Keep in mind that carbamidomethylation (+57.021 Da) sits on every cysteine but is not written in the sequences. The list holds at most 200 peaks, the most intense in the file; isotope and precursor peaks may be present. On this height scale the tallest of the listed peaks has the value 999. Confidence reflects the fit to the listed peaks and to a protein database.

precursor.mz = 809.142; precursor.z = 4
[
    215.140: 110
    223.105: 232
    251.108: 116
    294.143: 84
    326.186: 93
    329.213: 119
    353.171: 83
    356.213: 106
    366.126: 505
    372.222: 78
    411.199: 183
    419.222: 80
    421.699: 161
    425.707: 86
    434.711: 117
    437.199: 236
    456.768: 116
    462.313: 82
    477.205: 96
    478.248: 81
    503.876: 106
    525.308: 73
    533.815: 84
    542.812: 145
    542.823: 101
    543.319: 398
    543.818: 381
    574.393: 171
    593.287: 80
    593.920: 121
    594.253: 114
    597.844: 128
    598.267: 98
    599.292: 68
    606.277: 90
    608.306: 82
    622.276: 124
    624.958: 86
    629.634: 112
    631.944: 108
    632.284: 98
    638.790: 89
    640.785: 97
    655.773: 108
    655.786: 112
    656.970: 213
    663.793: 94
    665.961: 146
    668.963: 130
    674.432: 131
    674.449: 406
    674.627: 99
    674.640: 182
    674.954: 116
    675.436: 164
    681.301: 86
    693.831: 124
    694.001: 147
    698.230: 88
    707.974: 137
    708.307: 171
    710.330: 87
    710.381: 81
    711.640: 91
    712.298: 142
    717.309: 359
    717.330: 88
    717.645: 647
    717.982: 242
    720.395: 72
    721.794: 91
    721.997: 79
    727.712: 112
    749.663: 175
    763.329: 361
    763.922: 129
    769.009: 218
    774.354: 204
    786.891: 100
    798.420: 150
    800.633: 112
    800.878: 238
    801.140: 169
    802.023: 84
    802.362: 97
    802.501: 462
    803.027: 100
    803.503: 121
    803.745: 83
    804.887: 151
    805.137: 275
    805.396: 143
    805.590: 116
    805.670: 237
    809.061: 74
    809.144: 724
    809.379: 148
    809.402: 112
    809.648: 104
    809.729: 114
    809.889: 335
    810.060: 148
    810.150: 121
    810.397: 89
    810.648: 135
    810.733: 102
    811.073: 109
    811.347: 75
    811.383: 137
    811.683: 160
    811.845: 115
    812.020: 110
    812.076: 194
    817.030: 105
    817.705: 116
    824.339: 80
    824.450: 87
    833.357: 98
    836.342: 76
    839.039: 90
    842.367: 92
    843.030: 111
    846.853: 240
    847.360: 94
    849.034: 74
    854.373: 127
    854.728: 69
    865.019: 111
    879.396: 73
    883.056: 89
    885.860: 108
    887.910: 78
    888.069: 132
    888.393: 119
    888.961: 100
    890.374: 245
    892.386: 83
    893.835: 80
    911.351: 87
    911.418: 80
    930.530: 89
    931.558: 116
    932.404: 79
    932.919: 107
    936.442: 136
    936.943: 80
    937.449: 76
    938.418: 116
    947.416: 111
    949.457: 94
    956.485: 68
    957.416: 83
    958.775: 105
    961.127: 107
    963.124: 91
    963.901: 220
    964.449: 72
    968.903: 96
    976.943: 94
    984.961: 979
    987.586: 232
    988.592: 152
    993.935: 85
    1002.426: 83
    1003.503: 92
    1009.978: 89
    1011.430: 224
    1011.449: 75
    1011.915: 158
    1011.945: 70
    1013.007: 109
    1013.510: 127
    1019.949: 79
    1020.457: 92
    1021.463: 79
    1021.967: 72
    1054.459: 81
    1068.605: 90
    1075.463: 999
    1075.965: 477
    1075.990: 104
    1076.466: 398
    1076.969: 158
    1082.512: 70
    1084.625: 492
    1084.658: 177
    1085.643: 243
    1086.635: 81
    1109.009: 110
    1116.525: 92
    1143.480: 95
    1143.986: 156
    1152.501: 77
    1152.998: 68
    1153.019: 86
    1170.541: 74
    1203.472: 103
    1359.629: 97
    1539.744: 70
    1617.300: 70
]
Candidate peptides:
* [Gln->pyro-Glu]-QLQDQDKDKEDDGGHSLEQPGQQTLISLK | fairly high
Calculated monoisotopic mass: 3232.5484 Da | Bonds covered: 13 of 28 | Protein match: Lymphocyte-specific protein 1 (Lsp1, P19973) | Protein positions: 48-76 | Protein's organism: Mus musculus | Measured neutral mass: 3232.539 Da | Order not shown by the fragments: Q1-Q3, D4-K9, D12-H15, L17-E18, T24-I26, S27-K29
Ion assignments:
- 329.21: y3-H2O
- 372.22: internal-KDK
- 411.20: b7-H2O++
- 533.82: y10-H2O++
- 542.82: y10++
- 593.92: b16+++
- 594.25: b16+++ iso1
- 597.84: y11-H2O++
- 606.28: b10++
- 663.79: b11++
- 674.45: y6
- 674.63: b18+++
- 712.30: b12-H2O++
- 717.31: b19+++
- 717.65: b19+++ iso1
- 717.98: b19+++ iso2
- 749.66: b20+++
- 802.50: y7
- 803.50: y7 iso1
- 804.89: prec-NH3++++
- 805.14: prec-NH3++++ iso1
- 809.14: prec++++
- 809.40: prec++++ iso1
- 809.65: prec++++ iso2
- 811.35: b22+++
- 811.68: b22+++ iso1
- 812.02: b22+++ iso2
- 846.85: b15++
- 847.36: b15++ iso1
- 890.37: b16++
- 938.42: b17-NH3++
- 961.13: y26+++
- 963.12: b26+++
- 987.59: y9
- 988.59: y9 iso1
- 1002.43: b18-H2O++
- 1003.50: y19-NH3++
- 1011.43: b18++
- 1075.46: b19++
- 1075.97: b19++ iso1
- 1076.47: b19++ iso2
- 1076.97: b19++ iso3
- 1082.51: b9
- 1084.63: y10
- 1143.48: b21-H2O++
- 1143.99: b21-NH3++
- 1152.50: b21++
- 1153.00: b21++ iso1

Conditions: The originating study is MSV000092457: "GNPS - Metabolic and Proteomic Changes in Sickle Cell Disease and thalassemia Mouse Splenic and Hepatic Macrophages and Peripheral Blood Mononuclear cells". Taxonomy: Mus musculus. Conditions of this sample: material: spleen macrophages; health: beta-thalassemia; genotype: Hbbth3/+ (heterozygous beta1/beta2 globin deletion). Proteins were cut into peptides with trypsin. Mass spectrometer: timsTOF Pro 2.